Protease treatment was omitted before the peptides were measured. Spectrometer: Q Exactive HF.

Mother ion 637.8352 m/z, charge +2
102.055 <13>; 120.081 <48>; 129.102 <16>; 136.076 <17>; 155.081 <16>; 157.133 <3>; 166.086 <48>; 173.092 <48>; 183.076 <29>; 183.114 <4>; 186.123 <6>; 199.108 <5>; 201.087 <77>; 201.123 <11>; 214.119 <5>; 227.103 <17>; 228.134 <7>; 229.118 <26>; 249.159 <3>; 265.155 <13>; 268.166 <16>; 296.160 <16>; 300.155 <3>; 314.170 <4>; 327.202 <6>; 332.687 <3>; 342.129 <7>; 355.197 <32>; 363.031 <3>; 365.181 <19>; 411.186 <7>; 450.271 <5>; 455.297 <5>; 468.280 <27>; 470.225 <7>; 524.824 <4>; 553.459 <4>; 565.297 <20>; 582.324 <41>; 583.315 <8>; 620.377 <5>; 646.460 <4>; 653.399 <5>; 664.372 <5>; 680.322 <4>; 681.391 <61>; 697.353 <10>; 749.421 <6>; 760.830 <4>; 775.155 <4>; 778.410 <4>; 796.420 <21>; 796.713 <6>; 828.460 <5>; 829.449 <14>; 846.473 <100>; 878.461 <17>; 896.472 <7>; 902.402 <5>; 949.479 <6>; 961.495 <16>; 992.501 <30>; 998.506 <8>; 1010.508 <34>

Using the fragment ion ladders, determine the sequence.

Since the precursor at m/z 637.8352 has charge 2+, its neutral mass is 1273.656 Da.

y-ion series, C-terminus onward, starting at 19.018 (water plus a proton):
y1 166.086: +147.068 = F
y2 265.155: +99.069 = V
y? 620.377: +355.222 = an unresolved gap
y? 749.421: +129.044 = E
y? 846.473: +97.052 = P
y? 961.495: +115.022 = D
Taking the last y ion from MH+ leaves 313.17 = an unresolved gap

b series, N-terminal end first, starting from the mass of a proton (1.007):
b2 201.087: +200.080 = a gap, perhaps A + E, or C + P
b3 314.170: +113.083 = L/I
b? 896.472: +582.302 = an unresolved gap
b? 1010.508: +114.036 = N
From the last b ion to the whole peptide (MH+ - H2O): 246.14 = a gap, perhaps F + V

From b 896.472, y 620.377 and the neutral mass: 241.18 = a gap, perhaps K + L/I

That gives <gap 200.080>LDPE<gap 241.18>NVF; these steps do not settle the rest. L = Leu or Ile.

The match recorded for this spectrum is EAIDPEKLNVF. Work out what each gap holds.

Gap 200.080 -> EA (200.080)
Gap 241.18 -> KL (241.179)
Peptide mass: 1273.655 Da (calculated).

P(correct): 99%
Peaks accounted for: 102.055 a1, 120.081 imm(F), 166.086 y1, 173.092 a2, 183.076 b2-H2O, 186.123 internal NV-CO, 199.108 internal PE-CO, 201.087 b2, 201.123 internal ID-CO, 214.119 internal NV, 227.103 internal PE, 228.134 internal LN, 229.118 internal ID, 265.155 y2, 296.160 b3-H2O, 300.155 internal AID, 314.170 b3, 327.202 internal LNV, 342.129 internal DPE, 355.197 internal PEK, 411.186 b4-H2O, 455.297 internal KLNV, 468.280 internal PEKL, 470.225 internal DPEK, 582.324 internal PEKLN, 620.377 y5, 681.391 internal PEKLNV, 749.421 y6, 828.460 y7-H2O, 829.449 y7-NH3, 846.473 y7, 878.461 b8-H2O, 896.472 b8, 961.495 y8, 992.501 b9-H2O, 1010.508 b9